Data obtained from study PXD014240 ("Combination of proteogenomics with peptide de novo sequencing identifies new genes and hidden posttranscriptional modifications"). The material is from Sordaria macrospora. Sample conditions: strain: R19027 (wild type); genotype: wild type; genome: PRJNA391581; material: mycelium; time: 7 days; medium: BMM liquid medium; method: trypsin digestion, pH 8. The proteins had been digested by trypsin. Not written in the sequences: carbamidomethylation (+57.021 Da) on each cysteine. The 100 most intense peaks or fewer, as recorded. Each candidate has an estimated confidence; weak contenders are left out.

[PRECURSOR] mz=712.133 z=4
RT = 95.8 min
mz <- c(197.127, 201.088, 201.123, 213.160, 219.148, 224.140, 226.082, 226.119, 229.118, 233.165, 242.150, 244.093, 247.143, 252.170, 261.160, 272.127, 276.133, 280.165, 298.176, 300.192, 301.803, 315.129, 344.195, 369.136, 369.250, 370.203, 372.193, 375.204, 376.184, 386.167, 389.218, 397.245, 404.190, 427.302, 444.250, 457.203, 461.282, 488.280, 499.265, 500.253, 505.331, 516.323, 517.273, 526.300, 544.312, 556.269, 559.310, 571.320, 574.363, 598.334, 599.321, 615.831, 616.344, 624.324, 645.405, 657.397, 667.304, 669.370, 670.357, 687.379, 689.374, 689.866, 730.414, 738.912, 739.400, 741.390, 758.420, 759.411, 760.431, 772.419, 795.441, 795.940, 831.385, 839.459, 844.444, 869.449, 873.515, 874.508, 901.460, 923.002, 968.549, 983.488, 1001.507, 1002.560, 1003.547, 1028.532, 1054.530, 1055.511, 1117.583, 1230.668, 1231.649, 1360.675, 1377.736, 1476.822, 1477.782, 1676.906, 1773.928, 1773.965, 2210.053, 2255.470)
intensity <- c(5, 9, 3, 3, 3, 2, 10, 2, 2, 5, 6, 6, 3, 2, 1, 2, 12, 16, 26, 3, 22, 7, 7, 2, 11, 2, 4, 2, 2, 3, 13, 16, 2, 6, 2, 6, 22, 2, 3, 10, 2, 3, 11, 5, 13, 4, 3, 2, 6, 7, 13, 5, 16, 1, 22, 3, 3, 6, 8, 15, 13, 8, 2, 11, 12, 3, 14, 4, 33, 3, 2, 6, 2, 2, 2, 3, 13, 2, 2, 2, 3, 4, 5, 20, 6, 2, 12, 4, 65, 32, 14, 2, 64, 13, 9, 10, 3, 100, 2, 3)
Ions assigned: 201.09 internal AE | 201.12 internal SI | 213.16 internal IV | 219.15 internal VF-CO | 224.14 b2-H2O | 226.08 internal EN-H2O | 229.12 internal ID | 233.17 internal LF-CO | 242.15 b2 | 244.09 internal EN | 247.14 internal VF | 261.16 internal LF | 276.13 internal FQ | 280.17 internal PSI-H2O | 298.18 internal PSI | 300.19 internal SIV | 315.13 internal AEN | 372.19 b3-NH3 | 375.20 internal FQV | 376.18 internal FID | 386.17 internal AAEN | 389.22 b3 | 397.25 internal PSIV | 444.25 y4-NH3 | 461.28 y4 | 499.27 b4-H2O | 500.25 b4-NH3 | 517.27 b4 | 544.31 internal PSIVF | 574.36 y5 | 598.33 b5-H2O | 599.32 b5-NH3 | 615.83 y11++ | 616.34 b5 | 645.41 y6 | 657.40 internal PSIVFI | 669.37 b6-H2O | 670.36 b6-NH3 | 687.38 b6 | 689.37 y12++ | 738.91 y13++ | 741.39 b7-NH3 | 758.42 b7 | 760.43 y7 | 795.44 y14++ | 869.45 b8-H2O | 873.52 y8 | 923.00 y17++ | 983.49 b9-H2O | 1001.51 b9 | 1002.56 y9 | 1054.53 b10-H2O | 1055.51 b10-NH3 | 1117.58 y10 | 1230.67 y11 | 1377.74 y12 | 1476.82 y13 | 1676.91 y15 | 1773.97 y16
Proposed peptide: QLFQVAAENAPSIVFIDEIDAIGTKR (firm)
Mods: none; Theoretical neutral mass: 2844.5022 Da; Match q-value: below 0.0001; Protein: 26S proteasome regulatory subunit 4 homolog (SMACR_03926, A0A8S8ZW13); Order taken from the database: Q1-L2, E8-N9, G23-R26